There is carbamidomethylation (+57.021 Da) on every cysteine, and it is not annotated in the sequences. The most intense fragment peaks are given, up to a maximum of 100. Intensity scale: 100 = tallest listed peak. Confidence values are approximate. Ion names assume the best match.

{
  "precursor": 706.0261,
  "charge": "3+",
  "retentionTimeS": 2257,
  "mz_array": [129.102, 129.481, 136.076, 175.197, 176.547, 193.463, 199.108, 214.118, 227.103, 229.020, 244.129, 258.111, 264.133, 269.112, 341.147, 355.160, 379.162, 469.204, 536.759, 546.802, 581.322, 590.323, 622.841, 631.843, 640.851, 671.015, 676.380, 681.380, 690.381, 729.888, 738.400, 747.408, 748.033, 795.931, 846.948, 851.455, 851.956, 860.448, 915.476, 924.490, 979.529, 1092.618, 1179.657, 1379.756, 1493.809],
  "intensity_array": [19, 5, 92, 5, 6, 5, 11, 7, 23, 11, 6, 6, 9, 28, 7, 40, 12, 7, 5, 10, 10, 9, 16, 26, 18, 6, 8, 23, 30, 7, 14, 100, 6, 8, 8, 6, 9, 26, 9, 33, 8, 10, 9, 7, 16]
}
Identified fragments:
269.112  y2 +YS
979.529  b10
1092.618  b11 +I
546.802  b11++
1179.657  b12 +S
590.323  b12++
640.851  b13++ +T
1379.756  b14 +V
690.381  b14++
1493.809  b15 +N
747.408  b15++
795.931  b16++ +P
860.448  b17++ +E
924.490  b18++ +Q
379.162  y3-H2O
581.322  b12-H2O++
631.843  b13-H2O++
681.380  b14-H2O++
738.400  b15-H2O++
851.455  b17-H2O++
851.956  b17-NH3++
915.476  b18-H2O++
199.108  internal-PE-CO
214.118  internal-VN
227.103  internal-PE
341.147  internal-NPE
355.160  internal-PEQ
469.204  internal-NPEQ
136.076  immonium Y
What it could be:
1) KTVKHGAGAEISTVNPEQYS - 90%
Error: -1.5 ppm
Intensity explained: 83%
Measured neutral mass: 2115.056 Da

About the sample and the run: The sample was obtained from Homo sapiens. The sample: material: frontal cortex; clinical group: Alzheimer's disease. enzyme=Lys-N. Spectra from Orbitrap Eclipse, fragmentation method HCD.